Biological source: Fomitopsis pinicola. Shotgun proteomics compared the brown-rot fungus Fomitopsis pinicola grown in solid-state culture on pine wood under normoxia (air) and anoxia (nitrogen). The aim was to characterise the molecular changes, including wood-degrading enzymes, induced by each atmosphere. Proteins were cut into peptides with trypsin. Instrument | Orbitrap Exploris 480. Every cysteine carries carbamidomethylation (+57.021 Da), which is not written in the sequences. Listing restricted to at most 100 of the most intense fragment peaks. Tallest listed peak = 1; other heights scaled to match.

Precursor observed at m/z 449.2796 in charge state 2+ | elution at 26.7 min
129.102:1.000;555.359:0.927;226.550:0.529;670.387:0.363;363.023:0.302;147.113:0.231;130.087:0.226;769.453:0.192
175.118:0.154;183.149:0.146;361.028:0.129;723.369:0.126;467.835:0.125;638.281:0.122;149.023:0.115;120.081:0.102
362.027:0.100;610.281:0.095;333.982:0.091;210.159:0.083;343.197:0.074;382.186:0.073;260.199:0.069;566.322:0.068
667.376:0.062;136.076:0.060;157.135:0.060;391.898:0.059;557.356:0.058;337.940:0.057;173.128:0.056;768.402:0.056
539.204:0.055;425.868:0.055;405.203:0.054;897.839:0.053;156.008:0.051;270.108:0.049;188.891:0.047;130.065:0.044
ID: KVDPLGLR
P(correct): 0.98
Mods: none
Elemental formula: C40H72N12O11
Precursor mass error: +0.3 ppm
Bonds covered: 4 of 7
Neutral mass: 896.545 Da
Labelled peaks: y(5) at 555.36, y(6) at 670.39, y(7) at 769.45, y(1) at 175.12, b(2)-18 at 210.16, b(3) at 343.20